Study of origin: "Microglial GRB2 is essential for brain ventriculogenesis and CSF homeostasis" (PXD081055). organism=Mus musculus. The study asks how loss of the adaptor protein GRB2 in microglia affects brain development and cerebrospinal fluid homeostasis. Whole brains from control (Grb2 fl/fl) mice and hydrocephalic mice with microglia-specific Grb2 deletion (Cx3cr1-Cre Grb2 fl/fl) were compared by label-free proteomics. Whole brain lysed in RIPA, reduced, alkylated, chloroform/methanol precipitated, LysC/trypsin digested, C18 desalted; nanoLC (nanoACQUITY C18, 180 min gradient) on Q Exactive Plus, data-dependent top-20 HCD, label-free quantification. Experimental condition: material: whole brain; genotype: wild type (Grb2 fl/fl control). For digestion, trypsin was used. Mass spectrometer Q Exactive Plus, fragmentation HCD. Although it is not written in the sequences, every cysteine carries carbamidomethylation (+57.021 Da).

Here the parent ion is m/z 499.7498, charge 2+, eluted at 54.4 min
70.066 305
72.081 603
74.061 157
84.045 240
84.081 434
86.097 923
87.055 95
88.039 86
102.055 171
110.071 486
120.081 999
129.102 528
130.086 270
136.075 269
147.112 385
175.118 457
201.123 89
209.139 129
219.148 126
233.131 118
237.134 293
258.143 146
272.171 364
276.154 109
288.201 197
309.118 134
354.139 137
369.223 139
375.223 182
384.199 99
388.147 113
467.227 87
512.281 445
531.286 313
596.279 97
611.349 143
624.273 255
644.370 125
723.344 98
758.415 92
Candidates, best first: {"(pyro)-QEFVHVEK": "99%"}
Mods: cyclisation to pyroglutamate on the N-terminus
Calculated monoisotopic mass: 997.4869 Da
Mass error: -1.8 ppm
Cleavages seen: 6 of 7
From protein: ArfGAP with dual PH domains 1 (Adap1, E9PY16)
Protein positions: 116-123
Species: Mus musculus
Measured neutral mass: 997.485 Da
Order not fixed by the main ion series: Q1-E2
Identified fragments: imm. F (120.081) | imm. V (72.081) | y_1-H2O (129.102) | imm. H (110.071) | y_4 (512.281) | imm. K-NH3 (84.081) | y_1 (147.112) | internal-VH (237.134) | y_1-NH3 (130.086) | b_5 (624.273) | a_1 (84.045) | y_3 (375.223) | imm. E (102.055) | y_2-H2O (258.143) | y_5 (611.349) | internal-VH-CO (209.139) | b_3 (388.147) | y_2 (276.154) | internal-FVH (384.199) | b_6 (723.344) | a_5 (596.279) | y_6 (758.415)